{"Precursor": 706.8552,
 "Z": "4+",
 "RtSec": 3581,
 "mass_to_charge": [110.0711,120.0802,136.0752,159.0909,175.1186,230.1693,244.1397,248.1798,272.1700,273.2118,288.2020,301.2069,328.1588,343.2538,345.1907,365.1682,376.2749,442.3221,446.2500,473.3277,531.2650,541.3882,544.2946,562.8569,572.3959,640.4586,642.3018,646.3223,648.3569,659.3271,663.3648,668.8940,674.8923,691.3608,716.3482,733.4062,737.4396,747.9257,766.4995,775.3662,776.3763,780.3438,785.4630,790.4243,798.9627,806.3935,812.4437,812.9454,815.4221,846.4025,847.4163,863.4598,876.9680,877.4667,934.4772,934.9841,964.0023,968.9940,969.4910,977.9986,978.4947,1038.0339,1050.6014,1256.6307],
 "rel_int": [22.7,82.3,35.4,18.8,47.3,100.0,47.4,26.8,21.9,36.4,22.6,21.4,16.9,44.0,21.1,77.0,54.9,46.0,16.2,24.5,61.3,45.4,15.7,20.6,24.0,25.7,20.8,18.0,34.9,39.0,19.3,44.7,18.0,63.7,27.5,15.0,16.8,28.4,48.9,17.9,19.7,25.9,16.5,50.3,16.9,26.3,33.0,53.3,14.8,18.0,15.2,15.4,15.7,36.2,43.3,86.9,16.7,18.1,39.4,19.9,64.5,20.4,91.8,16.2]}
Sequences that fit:
1) [+229.1629]-IVVVAEQRPDASEEDSFQWM[+15.9949]SR (prob. 90%)
PTMs: a TMT 6/10/11-plex tag on the N-terminus and oxidation on M20
Formula: C119[13C]4H191N32[15N]O41S
Calculated monoisotopic mass: 2823.3700 Da
Precursor mass error: +7.7 ppm
Bond coverage: 12 of 21
Observed mass: 2823.392 Da
Residues whose order the peaks leave open: A5-R8, P9-D10, A11-S12, F17-S21
Assignments: 120.0802 Imm-F | 159.0909 Imm-W | 175.1186 y1 | 230.1693 tag ion | 244.1397 y2-18 | 343.2538 b1 | 442.3221 b2 | 531.2650 y4-64 | 541.3882 b3 | 562.8569 b8(2+) | 640.4586 b4 | 659.3271 y5-64 | 668.8940 b10(2+) | 747.9257 b12(2+) | 806.3935 y6-64 | 812.4437 b13(2+) | 812.9454 b13(2+) 13C | 876.9680 b14(2+) | 934.4772 b15(2+) | 934.9841 b15(2+) 13C | 968.9940 b16-18(2+) | 969.4910 b16-17(2+) | 977.9986 b16(2+)

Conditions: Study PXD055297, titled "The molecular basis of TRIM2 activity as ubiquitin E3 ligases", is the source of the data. Organisms in this study: Homo sapiens and Mus musculus. Conditions of this sample: method: TMT isobaric labelling, high pH reversed-phase fractionation, nanoLC-MS/MS DDA; fraction: fraction 11. The sample was digested using trypsin. Precursors were fragmented using HCD.